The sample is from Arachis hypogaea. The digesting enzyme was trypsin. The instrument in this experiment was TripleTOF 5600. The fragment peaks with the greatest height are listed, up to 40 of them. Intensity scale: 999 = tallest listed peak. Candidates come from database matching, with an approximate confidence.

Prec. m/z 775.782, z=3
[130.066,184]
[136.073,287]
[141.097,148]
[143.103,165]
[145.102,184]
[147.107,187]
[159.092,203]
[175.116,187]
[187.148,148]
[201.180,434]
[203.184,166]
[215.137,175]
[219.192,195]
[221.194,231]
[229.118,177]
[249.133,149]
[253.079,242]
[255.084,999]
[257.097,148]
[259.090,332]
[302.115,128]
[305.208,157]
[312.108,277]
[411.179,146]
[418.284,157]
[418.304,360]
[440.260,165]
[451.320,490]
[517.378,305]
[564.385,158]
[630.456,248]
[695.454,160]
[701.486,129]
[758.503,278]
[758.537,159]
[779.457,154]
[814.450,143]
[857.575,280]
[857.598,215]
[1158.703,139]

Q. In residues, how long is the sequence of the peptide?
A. 15 residues long.

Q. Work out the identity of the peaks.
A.
451.32,y(1) +K[+304.2054]
695.45,y(3) +ML
418.30,b(1) +[+304.2054]-L
517.38,b(2) +V
630.46,b(3) +L
701.49,b(4) +A
758.50,b(5) +G
857.58,b(6) +V
1158.70,b(8) +WD
159.09,imm(W)

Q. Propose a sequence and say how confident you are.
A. [+304.2054]-LVLAGVWDETIEMLK[+304.2054] [99%]

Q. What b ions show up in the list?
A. b1, b2, b3, b4, b5, b6 and b8.

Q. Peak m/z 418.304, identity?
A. The ion b(1) accounts for m/z 418.304: the first residue (L), charge 1+.

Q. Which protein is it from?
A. Uncharacterized protein (Ahy_A05g022360, A0A445D0F0), residues 457 to 471 (other genes whose proteins hold it: 1).